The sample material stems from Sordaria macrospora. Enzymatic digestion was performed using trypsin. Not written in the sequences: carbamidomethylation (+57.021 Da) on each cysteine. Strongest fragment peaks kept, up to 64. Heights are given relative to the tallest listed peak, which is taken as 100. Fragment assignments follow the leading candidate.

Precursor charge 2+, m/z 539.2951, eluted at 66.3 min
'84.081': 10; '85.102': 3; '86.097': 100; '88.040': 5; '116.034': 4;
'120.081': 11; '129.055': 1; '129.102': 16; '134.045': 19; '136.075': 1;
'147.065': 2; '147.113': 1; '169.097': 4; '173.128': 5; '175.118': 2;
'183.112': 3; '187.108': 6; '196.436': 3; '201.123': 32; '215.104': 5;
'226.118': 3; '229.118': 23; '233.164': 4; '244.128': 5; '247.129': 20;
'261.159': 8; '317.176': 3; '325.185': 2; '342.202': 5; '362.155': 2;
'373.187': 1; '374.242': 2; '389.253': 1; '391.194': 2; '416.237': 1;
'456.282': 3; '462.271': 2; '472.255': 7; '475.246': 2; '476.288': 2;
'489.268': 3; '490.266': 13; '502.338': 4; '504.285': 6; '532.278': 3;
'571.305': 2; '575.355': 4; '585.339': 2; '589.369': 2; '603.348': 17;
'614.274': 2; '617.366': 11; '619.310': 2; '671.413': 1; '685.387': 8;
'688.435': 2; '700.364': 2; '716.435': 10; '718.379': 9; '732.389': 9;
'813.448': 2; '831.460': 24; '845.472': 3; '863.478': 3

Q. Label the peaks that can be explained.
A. {"134.045": "y1+", "247.129": "y2+", "362.155": "y3+", "475.246": "y4+", "863.478": "y7+", "215.104": "b2+", "490.266": "b4+", "603.348": "b5+", "716.435": "b6+", "831.460": "b7+", "416.237": "b7++", "116.034": "y1-H2O+", "229.118": "y2-H2O+", "845.472": "y7-H2O+", "325.185": "b3-H2O+", "472.255": "b4-H2O+", "585.339": "b5-H2O+", "813.448": "b7-H2O+", "187.108": "a2+", "462.271": "a4+", "575.355": "a5+", "688.435": "a6+", "233.164": "FL-CO internal", "244.128": "DK internal", "261.159": "FL internal", "342.202": "LID internal", "374.242": "FLI internal", "389.253": "KFL internal", "489.268": "FLID internal", "502.338": "KFLI internal", "504.285": "DKFL internal", "84.081": "imm K-NH3", "86.097": "imm L/I", "88.040": "imm D", "120.081": "imm F"}

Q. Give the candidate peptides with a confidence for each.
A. VDKFLIDLD, probability 99%

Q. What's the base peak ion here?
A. The peak at m/z 86.097 belongs to imm L/I, i.e. the immonium ion of leucine or isoleucine.

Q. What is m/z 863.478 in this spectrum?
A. The annotation at m/z 863.478 is y7+, which stands for the last 7 residues (KFLIDLD), charge 1+.